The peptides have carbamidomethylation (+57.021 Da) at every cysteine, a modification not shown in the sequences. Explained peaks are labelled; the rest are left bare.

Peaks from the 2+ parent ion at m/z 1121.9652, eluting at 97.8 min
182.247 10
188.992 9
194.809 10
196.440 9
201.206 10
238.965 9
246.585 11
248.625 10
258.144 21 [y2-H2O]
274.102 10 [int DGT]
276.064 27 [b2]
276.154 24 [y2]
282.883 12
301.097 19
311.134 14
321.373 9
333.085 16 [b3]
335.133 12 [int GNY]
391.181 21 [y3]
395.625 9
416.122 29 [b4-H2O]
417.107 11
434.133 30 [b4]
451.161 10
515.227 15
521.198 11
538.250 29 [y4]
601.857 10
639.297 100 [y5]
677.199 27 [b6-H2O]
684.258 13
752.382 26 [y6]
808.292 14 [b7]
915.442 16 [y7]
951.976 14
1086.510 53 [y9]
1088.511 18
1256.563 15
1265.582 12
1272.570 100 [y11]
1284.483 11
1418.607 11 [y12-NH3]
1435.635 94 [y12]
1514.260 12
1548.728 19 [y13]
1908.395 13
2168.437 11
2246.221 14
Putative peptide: CDGTCTIYGEGNYITFDEK
Conf.: 0.99
Alternatives: none
Calculated monoisotopic mass: 2241.9195 Da; Intensity explained: 68%; Bonds covered: 13 of 18; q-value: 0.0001; Protein match: VWFD domain-containing protein (A0A671WTC0); Neutral mass: 2241.916 Da; Order taken from the database: C1-D2, C5-T6, G9-E10, G11-N12, E18-K19

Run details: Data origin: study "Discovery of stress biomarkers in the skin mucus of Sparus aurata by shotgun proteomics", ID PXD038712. Species: Sparus aurata. Conditions of this sample: material: skin mucus; treatment: hypoxia. Protein cleavage by trypsin. The instrument in this experiment was Q Exactive.